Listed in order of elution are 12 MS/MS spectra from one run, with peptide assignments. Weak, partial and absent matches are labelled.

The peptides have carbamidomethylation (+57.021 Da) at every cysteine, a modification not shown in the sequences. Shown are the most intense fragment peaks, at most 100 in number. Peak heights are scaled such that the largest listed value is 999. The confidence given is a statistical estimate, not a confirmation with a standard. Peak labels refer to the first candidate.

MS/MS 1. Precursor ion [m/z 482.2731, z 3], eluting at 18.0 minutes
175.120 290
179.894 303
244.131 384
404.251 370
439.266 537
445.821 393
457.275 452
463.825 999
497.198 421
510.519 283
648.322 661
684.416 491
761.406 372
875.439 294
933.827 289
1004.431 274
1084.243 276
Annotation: 404.251: y3 +KEK, 648.322: y5 +ED, 761.406: y6 +I, 875.439: y7 +N, 457.275: b4, 684.416: b6 +IN, 439.266: b4-H2O, 244.131: internal-DK
Best match: KINTINIEDKEK
Probability: 0.90
Formula: C62H109N17O22; Calculated monoisotopic mass: 1443.7933 Da; Share of listed intensity explained: 50%; Measured neutral mass: 1443.797 Da

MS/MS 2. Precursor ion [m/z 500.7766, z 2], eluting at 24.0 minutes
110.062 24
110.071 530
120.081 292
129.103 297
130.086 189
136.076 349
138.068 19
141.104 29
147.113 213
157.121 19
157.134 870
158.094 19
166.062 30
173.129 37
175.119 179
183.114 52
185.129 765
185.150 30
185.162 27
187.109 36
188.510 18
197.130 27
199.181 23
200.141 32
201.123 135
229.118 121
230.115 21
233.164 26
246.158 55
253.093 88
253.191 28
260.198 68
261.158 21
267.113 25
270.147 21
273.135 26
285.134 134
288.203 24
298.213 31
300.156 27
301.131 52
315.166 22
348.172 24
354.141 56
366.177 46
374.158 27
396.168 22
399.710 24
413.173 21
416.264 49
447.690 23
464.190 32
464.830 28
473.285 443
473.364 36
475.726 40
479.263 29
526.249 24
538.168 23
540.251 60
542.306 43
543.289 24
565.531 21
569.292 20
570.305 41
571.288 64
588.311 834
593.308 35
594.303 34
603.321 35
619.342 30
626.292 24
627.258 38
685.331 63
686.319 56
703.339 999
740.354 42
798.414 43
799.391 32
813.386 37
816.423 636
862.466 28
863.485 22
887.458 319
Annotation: 147.113: y1 +K, 703.339: y6, 816.423: y7 +L, 887.458: y8 +A, 185.129: b2 +LA, 298.213: b3 +L, 129.103: y1-H2O, 130.086: y1-NH3, 685.331: y6-H2O, 686.319: y6-NH3, 798.414: y7-H2O, 799.391: y7-NH3, 399.710: y7-H2O++, 157.134: a2
Best match: LALWEGPSK
Probability: 0.30
Lower-ranked matches: another sequence or form [0.70]
Measured neutral mass: 999.539 Da

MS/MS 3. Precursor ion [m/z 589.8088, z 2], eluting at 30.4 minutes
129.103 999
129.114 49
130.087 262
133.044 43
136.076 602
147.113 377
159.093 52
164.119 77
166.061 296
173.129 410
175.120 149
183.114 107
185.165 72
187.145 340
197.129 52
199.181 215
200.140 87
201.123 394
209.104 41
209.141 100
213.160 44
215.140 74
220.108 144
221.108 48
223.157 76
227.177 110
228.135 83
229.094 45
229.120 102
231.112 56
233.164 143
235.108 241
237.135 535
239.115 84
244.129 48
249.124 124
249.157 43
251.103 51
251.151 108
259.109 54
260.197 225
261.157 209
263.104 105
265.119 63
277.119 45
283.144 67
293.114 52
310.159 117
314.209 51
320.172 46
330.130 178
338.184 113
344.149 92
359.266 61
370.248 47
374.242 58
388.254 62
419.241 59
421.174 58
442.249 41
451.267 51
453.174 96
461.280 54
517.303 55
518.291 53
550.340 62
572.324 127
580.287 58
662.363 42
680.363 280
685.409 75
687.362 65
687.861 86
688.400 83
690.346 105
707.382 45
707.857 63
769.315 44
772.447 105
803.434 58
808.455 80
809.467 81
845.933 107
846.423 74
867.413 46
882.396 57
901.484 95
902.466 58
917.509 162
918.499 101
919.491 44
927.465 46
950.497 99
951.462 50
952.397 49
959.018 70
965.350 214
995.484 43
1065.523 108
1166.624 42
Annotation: 147.113: y1 +K, 261.157: y2 +N, 374.242: y3 +L, 688.400: y6 +SNI, 950.497: y8 +DF, 1065.523: y9 +D, 229.120: b2 +LD, 344.149: b3 +D, 129.103: y1-H2O, 130.087: y1-NH3, 244.129: y2-NH3, 201.123: a2
Best match: LDDFSNILNK
Probability: 0.95
Formula: C52H83N13O18; Calculated monoisotopic mass: 1177.5979 Da; Share of listed intensity explained: 24%; Measured neutral mass: 1177.603 Da
Further peaks fit a co-eluting peptide: VHTVLISTQHAEDIKYEQLK (4+, m/z 588.82): 237.135: b2, 260.197: y2, 338.184: b3, 388.254: y3, 517.303: y4, 550.340: b5, 680.363: y5, 808.455: y6

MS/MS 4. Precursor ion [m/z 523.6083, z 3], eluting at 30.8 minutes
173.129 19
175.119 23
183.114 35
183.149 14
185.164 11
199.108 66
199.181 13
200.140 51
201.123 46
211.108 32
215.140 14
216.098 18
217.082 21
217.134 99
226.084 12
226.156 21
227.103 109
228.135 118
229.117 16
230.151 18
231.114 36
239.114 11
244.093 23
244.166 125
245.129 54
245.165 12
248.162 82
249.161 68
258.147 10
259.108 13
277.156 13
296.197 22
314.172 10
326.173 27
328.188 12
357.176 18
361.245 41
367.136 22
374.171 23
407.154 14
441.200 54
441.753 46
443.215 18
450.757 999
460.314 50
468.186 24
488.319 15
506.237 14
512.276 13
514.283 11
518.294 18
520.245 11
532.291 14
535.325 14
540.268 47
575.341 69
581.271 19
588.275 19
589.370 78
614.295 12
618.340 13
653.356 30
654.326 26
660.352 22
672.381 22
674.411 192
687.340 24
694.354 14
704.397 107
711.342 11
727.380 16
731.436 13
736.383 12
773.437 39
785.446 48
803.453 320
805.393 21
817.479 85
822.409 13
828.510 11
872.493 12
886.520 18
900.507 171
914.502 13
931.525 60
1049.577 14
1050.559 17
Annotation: 532.291: y4, 660.352: y5 +Q, 773.437: y6 +L, 886.520: y7 +I, 1049.577: y8 +Y, 277.156: b2 +YL, 520.245: b4 +NE, 514.283: y4-H2O, 374.171: b3-NH3, 249.161: a2
Best match: YLNEYILQHTFK
Probability: 0.80
Lower-ranked matches: another sequence or form [0.20]
Measured neutral mass: 1567.803 Da
Further peaks fit a co-eluting peptide: FPEVDVLTK (2+, m/z 524.29): 245.129: b2, 248.162: y2, 361.245: y3, 460.314: y4, 575.341: y5, 674.411: y6, 687.340: b6, 803.453: y7, 900.507: y8

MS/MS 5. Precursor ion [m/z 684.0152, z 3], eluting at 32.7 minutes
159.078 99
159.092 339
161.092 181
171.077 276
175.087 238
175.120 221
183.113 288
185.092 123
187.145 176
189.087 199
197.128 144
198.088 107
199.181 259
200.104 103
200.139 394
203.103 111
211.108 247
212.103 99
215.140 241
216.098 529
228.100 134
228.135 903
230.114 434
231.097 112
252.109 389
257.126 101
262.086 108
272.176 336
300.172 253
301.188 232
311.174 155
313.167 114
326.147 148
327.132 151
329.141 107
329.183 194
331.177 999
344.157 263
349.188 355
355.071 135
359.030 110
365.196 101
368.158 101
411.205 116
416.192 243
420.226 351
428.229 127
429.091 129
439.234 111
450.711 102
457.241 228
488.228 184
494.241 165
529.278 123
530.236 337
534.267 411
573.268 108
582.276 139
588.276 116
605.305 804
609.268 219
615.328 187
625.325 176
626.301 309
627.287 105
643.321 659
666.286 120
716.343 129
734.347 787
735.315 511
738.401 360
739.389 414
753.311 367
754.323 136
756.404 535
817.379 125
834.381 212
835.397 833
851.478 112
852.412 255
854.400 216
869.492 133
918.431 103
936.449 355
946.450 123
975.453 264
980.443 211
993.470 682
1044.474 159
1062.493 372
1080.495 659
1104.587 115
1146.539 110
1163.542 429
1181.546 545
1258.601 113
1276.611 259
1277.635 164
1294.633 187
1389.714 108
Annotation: -
Best match: unknown
Measured neutral mass: 2049.024 Da

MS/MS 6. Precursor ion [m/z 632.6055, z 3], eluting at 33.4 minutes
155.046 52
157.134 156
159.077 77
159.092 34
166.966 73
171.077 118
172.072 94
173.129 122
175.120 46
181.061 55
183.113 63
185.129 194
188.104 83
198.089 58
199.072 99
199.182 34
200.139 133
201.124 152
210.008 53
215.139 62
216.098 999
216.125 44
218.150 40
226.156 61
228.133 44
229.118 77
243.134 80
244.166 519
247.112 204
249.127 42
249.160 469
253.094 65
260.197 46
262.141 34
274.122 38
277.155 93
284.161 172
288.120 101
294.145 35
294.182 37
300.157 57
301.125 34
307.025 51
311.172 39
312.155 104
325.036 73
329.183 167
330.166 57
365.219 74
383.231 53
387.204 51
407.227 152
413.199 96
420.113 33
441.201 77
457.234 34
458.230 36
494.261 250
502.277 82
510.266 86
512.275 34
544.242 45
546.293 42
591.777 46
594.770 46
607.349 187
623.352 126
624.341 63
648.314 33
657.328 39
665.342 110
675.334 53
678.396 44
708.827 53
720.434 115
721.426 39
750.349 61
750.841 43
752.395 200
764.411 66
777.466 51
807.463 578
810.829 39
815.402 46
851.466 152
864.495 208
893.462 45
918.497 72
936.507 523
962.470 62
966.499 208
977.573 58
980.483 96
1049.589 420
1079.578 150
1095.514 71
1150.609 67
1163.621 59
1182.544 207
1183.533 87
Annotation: -
Best match: no reliable match
Measured neutral mass: 1894.795 Da

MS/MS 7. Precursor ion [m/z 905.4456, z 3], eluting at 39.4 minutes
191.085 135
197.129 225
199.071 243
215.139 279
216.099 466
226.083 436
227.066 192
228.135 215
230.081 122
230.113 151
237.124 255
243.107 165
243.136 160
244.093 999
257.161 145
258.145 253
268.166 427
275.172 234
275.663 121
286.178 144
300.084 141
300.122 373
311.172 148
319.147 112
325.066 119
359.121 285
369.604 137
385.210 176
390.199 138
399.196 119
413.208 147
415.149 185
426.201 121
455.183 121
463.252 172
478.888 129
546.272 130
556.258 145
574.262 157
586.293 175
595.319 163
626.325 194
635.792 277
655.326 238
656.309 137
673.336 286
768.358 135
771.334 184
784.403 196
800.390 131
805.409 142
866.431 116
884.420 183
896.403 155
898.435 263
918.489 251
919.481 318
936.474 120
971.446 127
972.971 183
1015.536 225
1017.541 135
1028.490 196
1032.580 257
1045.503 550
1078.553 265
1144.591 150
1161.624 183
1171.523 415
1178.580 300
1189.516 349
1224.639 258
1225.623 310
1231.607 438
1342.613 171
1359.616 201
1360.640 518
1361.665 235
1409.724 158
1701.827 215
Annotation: -
Best match: unknown
Measured neutral mass: 2713.315 Da

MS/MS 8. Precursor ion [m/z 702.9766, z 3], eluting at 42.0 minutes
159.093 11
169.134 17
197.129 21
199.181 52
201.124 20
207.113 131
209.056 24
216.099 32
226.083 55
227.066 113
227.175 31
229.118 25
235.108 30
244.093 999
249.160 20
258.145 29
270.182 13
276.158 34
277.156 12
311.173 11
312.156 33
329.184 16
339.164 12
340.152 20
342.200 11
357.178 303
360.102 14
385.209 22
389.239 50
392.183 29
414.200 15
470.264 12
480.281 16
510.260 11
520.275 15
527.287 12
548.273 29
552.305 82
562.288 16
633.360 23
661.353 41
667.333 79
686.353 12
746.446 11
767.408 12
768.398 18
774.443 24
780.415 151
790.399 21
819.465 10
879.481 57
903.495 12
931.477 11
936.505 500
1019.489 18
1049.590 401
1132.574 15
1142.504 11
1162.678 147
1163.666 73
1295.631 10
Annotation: -
Best match: no peptide assigned
Measured neutral mass: 2105.908 Da
Part of the spectrum fits: DQILGVLDYLEK (2+, m/z 703.39): 244.093: b2, 357.178: b3, 389.239: y3, 470.264: b4, 552.305: y4, 667.333: y5, 780.415: y6, 879.481: y7, 936.505: y8, 1049.590: y9, 1162.678: y10

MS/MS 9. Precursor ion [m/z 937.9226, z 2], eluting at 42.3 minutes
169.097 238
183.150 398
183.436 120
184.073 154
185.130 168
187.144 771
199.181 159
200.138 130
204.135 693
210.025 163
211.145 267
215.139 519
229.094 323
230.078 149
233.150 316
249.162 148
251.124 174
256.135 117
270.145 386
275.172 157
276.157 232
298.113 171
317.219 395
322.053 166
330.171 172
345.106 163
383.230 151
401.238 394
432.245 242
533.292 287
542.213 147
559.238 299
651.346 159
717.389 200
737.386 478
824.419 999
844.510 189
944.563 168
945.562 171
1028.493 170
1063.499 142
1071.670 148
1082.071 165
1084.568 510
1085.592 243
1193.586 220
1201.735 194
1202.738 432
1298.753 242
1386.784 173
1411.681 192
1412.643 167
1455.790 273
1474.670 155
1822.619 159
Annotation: -
Best match: no confident match
Measured neutral mass: 1873.831 Da

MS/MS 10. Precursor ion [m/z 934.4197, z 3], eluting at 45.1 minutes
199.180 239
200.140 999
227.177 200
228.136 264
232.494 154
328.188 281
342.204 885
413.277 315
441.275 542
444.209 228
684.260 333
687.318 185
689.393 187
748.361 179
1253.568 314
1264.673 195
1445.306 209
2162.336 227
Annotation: -
Best match: unidentified
Measured neutral mass: 2800.237 Da

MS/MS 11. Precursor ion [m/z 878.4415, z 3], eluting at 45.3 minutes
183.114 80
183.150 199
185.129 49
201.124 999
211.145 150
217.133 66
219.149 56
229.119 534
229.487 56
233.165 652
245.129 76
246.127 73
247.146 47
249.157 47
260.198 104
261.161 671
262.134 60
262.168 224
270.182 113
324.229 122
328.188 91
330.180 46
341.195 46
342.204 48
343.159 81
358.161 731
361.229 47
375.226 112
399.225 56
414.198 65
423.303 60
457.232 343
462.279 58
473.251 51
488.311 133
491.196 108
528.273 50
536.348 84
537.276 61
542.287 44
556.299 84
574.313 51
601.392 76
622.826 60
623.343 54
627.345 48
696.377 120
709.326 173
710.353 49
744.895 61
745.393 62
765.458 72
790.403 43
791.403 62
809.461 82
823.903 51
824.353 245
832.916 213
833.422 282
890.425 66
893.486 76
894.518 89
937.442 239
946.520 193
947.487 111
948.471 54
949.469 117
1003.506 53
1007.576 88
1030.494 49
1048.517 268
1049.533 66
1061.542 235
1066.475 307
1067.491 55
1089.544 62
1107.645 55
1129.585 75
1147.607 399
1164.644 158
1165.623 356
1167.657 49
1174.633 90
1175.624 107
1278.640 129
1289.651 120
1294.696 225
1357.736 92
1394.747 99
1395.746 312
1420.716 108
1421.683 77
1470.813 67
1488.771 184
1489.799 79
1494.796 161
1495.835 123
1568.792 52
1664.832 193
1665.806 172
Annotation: -
Best match: no reliable match
Measured neutral mass: 2632.303 Da
Part of the spectrum fits: LFVTEGTLEYLLLDK (2+, m/z 877.49): 261.161: b2, 375.226: y3, 488.311: y4, 601.392: y5, 1164.644: y10, 1394.747: y12

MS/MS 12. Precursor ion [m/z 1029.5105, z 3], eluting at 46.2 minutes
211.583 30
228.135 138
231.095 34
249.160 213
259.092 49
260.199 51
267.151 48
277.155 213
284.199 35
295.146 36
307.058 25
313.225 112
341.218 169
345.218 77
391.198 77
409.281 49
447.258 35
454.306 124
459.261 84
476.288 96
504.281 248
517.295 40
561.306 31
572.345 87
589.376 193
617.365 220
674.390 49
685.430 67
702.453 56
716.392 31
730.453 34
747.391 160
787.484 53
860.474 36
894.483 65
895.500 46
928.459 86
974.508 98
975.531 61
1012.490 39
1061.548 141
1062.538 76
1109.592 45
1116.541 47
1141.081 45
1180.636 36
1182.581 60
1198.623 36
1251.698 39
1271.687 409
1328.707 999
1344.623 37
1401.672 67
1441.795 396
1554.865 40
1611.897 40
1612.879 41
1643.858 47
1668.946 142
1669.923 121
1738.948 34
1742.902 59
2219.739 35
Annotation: 894.483: y7, 1109.592: y10 +GSA, 1180.636: y11 +A, 1742.902: y16, 1141.081: y21++, 259.092: b2 +EE, 1344.623: b12, 231.095: a2
Best match: EELATFDPVDNIVFNMAAGSAPMQLHLR
Probability: 0.60
Lower-ranked matches: another sequence or form [0.40]
Measured neutral mass: 3085.510 Da
Further peaks fit a co-eluting peptide: LYIGGLLGPLSNITEQELK (2+, m/z 1029.58): 260.199: y2, 277.155: b2, 447.258: b4, 504.281: b5, 517.295: y4, 617.365: b6, 730.453: b7, 747.391: y6, 860.474: y7, 974.508: y8, 1061.548: y9, 1271.687: y11, 1328.707: y12, 1441.795: y13, 1554.865: y14, 1611.897: y15, 1669.923: b16

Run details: The study characterises S-adenosylmethionine synthetase (PfSAMS) of Plasmodium falciparum with a conditional knockdown and proximity-dependent biotin identification (BioID). Parasite lines expressing PfSAMS fused to GFP-BirA were biotin-labelled, and biotinylated proteins from schizonts or gametocytes were enriched on streptavidin and compared with controls to define the PfSAMS interaction network. Biotin labelling (50 µM); streptavidin bead enrichment; SP3 tryptic digestion; nanoLC on HSS-T3 C18 with a 40-min gradient; Orbitrap Exploris 480 positive-mode DDA Top10; label-free quantification in MaxQuant; three technical replicates. Sample details: organism: Plasmodium falciparum; strain: NF54; extract: streptavidin pull-down of biotinylated proteins; method: nanoLC-MS/MS Orbitrap Exploris 480 DDA positive mode. Peptides were generated by digestion with trypsin. The fragments were produced by HCD.